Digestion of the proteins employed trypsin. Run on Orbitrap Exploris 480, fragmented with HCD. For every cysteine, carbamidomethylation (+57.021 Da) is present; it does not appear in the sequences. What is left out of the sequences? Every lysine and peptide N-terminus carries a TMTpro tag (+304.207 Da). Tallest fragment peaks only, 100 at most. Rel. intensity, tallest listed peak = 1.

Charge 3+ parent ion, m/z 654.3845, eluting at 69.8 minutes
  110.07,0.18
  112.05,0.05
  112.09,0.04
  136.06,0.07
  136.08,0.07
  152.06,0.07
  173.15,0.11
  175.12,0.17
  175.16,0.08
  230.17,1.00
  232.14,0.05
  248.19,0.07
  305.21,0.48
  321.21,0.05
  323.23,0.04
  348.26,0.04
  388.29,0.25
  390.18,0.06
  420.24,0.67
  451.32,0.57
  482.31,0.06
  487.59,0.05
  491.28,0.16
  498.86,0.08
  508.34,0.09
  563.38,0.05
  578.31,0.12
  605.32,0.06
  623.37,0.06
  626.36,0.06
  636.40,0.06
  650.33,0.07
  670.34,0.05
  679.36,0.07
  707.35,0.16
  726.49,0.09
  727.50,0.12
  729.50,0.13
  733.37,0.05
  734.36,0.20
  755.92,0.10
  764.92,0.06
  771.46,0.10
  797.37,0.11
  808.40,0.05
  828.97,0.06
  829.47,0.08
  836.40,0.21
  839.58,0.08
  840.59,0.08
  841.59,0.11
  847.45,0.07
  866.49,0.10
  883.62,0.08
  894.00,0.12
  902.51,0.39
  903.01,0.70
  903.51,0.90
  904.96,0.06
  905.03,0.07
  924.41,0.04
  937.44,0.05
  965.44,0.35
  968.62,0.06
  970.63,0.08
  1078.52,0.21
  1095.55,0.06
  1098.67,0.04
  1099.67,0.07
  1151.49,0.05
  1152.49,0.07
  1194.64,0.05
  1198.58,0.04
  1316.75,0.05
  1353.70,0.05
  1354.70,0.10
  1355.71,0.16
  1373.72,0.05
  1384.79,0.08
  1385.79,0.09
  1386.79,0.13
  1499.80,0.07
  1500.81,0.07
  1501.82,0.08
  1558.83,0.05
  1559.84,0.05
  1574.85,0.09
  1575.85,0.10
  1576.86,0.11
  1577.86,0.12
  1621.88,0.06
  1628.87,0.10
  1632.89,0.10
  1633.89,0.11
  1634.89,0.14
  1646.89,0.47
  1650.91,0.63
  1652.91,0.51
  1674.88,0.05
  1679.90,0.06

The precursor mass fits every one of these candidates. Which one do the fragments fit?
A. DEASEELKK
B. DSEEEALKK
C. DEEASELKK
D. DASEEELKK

Answer: D
Count of matched b and y ions: 11 for A, 8 for B, 10 for C and 13 for D.

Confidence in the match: 0.99
Annotated peaks:
305.21 → tag ion
420.24 → b1
451.32 → y1
491.28 → b2
498.86 → y3 2+
563.38 → y4 2+
578.31 → b3
679.36 → a4
707.35 → b4
755.92 → b8 2+
771.46 → y8 2+
808.40 → a5
836.40 → b5
883.62 → y2
937.44 → a6
965.44 → b6
1078.52 → b7